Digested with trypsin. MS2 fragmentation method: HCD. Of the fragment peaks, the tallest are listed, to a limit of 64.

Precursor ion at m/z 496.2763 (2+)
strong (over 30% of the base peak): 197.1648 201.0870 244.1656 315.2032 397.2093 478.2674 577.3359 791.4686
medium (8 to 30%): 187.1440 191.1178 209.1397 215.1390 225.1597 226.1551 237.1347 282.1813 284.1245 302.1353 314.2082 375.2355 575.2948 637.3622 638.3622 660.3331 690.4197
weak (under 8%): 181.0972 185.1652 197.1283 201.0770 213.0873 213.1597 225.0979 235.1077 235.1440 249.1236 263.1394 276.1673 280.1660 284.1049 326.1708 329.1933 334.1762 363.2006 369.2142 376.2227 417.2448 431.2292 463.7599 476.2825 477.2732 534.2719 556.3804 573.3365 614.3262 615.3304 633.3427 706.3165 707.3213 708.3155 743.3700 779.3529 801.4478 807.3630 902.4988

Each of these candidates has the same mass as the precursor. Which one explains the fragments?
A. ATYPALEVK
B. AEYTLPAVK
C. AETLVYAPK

Choose C, AETLVYAPK. Ion types: b and y; matched: 0 for A, 2 for B and 8 for C.

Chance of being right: 0.99
Ion assignments: LV-CO internal 185.1652, TL-CO internal 187.1440, TL-H2O internal 197.1283, b2 201.0870, LV internal 213.1597, TL internal 215.1390, y2-H2O 226.1551, YA internal 235.1077, VY-CO internal 235.1440, y2 244.1656, VY internal 263.1394, b3-H2O 284.1245, b3 302.1353, TLV internal 314.2082, y3 315.2032, VYA internal 334.1762, LVY internal 376.2227, b4-H2O 397.2093, VYAP internal 431.2292, TLVY internal 477.2732, y4 478.2674, y5 577.3359, y6 690.4197, y7 791.4686, y8-H2O 902.4988